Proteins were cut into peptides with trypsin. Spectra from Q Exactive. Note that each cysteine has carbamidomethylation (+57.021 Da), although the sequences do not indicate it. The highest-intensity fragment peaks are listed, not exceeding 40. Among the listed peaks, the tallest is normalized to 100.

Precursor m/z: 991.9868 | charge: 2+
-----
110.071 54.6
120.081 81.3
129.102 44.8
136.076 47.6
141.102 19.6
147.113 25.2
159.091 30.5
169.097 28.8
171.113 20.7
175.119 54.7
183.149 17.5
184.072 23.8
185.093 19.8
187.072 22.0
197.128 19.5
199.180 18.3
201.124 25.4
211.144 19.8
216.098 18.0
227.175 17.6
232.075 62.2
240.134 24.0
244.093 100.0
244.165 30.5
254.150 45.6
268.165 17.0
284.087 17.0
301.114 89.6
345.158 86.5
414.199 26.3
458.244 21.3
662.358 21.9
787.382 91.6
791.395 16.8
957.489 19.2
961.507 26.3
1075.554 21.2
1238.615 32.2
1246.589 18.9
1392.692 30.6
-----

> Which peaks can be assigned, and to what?
175.12 [y1] | 662.36 [y5] | 791.40 [y6] | 961.51 [y8] | 1075.55 [y9] | 1238.62 [y10] | 244.09 [b2] | 301.11 [b3] | 414.20 [b4] | 1392.69 [y12-CH4SO] | 284.09 [b3-NH3] | 216.10 [a2] | 136.08 [imm. Y] | 159.09 [imm. W]

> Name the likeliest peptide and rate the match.
NEGLLAM[Oxidation]YNGLESTLWR, confident

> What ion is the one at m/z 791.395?
m/z 791.395, ion y6, the last 6 residues (ESTLWR), charge 1+.

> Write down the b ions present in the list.
b2, b3 and b4.

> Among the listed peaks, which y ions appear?
y1, y5, y6, y8, y9 and y10.